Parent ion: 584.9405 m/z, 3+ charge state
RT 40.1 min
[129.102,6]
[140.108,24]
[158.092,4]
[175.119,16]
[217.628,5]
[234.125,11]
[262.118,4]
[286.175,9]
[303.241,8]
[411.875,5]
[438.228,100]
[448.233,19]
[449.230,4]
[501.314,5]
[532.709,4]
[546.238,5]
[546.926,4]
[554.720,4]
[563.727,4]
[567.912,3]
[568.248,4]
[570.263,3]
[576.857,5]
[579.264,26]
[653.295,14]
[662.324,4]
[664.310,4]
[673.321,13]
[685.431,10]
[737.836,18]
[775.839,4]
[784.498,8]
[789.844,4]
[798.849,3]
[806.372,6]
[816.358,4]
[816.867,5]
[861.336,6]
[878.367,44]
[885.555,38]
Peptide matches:
1. NFEESRDGRVDSWR - probable, 90%
PTMs: none | Elemental formula: C73H109N25O26 | Monoisotopic mass: 1751.7976 Da | Precursor error: +1.2 ppm | Share of listed intensity explained: 63% | Bond coverage: 6 of 13 | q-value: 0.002 | Protein match: DnaJ homolog subfamily C member 8 (DNAJC8, O75937) | Position in protein: 211-224 | Organism: Homo sapiens | Order not fixed by the main ion series: E3-D7, G8-R9, V10-D11, S12-W13
Ion assignments: y7++ (438.23), b7+ (878.37), precursor-NH3+++ (579.26), y3+ (448.23), y12-NH3++ (737.84), y1+ (175.12), b11++ (653.30), y11-NH3++ (673.32), a2+ (234.13), b7-NH3+ (861.34), b9++ (546.24), y5+ (662.32), b2+ (262.12), y1-NH3+ (158.09), y13+++ (546.93), b13++ (789.84)

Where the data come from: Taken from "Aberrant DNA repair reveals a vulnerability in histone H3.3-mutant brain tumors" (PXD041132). This one is from Homo sapiens. Experimental condition: strain: U2OS; material: cells (histone gel bands from total extract). Digestion protease: trypsin. Setup: Q Exactive HF, HCD.